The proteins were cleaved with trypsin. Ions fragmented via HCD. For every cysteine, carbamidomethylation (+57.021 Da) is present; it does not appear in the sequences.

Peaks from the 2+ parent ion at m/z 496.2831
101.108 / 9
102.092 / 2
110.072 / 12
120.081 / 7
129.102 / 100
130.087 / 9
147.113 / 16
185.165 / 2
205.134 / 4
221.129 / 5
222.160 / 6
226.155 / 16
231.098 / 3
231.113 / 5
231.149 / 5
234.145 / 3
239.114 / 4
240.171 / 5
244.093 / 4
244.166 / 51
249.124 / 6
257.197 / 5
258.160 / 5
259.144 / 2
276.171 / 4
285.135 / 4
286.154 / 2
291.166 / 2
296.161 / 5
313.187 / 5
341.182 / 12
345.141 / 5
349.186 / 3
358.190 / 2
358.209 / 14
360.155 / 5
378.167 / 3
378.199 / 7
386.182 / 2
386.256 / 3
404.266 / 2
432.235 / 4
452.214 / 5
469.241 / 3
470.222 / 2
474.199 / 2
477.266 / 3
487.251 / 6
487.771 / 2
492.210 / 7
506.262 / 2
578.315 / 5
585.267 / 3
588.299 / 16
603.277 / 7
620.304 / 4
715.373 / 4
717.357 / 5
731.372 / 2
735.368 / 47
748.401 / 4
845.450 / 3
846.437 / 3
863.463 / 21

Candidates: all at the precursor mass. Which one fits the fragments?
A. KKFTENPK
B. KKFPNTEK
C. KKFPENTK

Final answer: A, KKFTENPK.

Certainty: near certain, 99%
Peaks accounted for:
129.102,y1-H2O
244.166,y2
735.368,y6
863.463,y7
588.299,y5
147.113,y1
226.155,y2-H2O
358.209,y3
341.182,y3-NH3
130.087,y1-NH3
101.108,a1
120.081,immonium F
492.210,FTEN internal
487.251,y4
249.124,FT internal
257.197,b2
231.113,FT-H2O internal
240.171,b2-NH3
360.155,FTE-H2O internal
221.129,FT-CO internal
717.357,y6-H2O
345.141,TEN internal
748.401,b6
276.171,KF internal
244.093,EN internal
432.235,y7++
231.098,TE internal
846.437,y7-NH3
469.241,y4-H2O
845.450,b7
378.167,FTE internal
386.256,b3-H2O
404.266,b3
506.262,KFTE internal
731.372,b6-NH3
470.222,y4-NH3
487.771,precursor-NH3++